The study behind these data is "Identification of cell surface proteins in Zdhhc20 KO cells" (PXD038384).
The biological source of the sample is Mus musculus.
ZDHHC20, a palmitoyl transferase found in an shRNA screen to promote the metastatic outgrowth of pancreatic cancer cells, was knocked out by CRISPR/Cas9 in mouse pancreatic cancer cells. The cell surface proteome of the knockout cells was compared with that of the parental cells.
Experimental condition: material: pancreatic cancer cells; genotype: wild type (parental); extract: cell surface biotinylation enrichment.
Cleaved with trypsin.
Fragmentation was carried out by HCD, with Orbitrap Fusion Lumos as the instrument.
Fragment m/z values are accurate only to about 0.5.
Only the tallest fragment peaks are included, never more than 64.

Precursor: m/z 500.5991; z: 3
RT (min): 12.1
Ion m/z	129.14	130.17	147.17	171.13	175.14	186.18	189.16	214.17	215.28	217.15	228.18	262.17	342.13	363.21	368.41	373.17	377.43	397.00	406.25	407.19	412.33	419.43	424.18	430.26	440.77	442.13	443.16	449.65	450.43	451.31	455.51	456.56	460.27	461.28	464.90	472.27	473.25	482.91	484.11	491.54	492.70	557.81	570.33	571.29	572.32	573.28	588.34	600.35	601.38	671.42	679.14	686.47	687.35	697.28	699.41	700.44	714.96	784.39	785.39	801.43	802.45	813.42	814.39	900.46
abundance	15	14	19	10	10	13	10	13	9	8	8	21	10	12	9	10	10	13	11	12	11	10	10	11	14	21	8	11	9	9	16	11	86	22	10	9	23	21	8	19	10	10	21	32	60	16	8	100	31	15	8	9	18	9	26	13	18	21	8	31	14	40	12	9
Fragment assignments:
129.14: a1 or y1-H2O
147.17: y1
262.17: y2
363.21: y3
373.17: b3
407.19: b8^2
430.26: b4
460.27: y4
461.28: y4 M+1
473.25: a5
570.33: y5-H2O
571.29: y5-NH3
572.32: a6
588.34: y5
600.35: b6
601.38: b6 M+1
687.35: y6
699.41: b7
700.44: b7 M+1
801.43: y7
802.45: y7 M+1
813.42: b8
814.39: b8 M+1
900.46: y8
Sequence: RSEGAVVNVQPTDK (99%)
Elemental formula: C62H106N20O23
Calculated monoisotopic mass: 1498.7740 Da
From protein: Immunoglobulin superfamily member 3 (Igsf3, Q6ZQA6)
Location: 266-279
Observed mass: 1498.775 Da
Residues whose order the peaks leave open: R1-E3, A5-V6